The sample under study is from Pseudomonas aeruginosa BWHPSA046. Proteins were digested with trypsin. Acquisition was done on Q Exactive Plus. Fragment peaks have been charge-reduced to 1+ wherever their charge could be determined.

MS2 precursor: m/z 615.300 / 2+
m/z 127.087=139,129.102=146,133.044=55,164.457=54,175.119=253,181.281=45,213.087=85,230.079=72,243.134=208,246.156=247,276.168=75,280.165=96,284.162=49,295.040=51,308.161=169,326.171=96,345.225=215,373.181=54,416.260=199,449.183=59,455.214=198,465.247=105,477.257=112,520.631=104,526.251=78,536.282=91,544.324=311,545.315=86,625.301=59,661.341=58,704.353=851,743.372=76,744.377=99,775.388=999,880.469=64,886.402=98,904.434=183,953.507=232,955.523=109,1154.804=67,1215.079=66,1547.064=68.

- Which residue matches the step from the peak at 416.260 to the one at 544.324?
  Here the gap is 128.064, a match for glutamine (Q) with its residue mass of 128.059.

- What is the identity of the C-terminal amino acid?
  Arginine, i.e. R.

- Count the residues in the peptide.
  The peptide has 11 residues.

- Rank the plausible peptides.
  [Gln->pyro-Glu]-QTLEAC[Carbamidomethyl]QAVAR, 0.99

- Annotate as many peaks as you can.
  775.39 is y7, 704.35 is y6, 544.32 is y5, 175.12 is y1, 246.16 is y2, 345.23 is y3, 243.13 is int. LE, 416.26 is y4, 455.21 is b4, 904.43 is y8, 308.16 is b3-H2O, 326.17 is b3, 213.09 is b2, 526.25 is b5, 133.04 is immonium C(cam)

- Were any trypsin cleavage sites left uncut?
  No, none.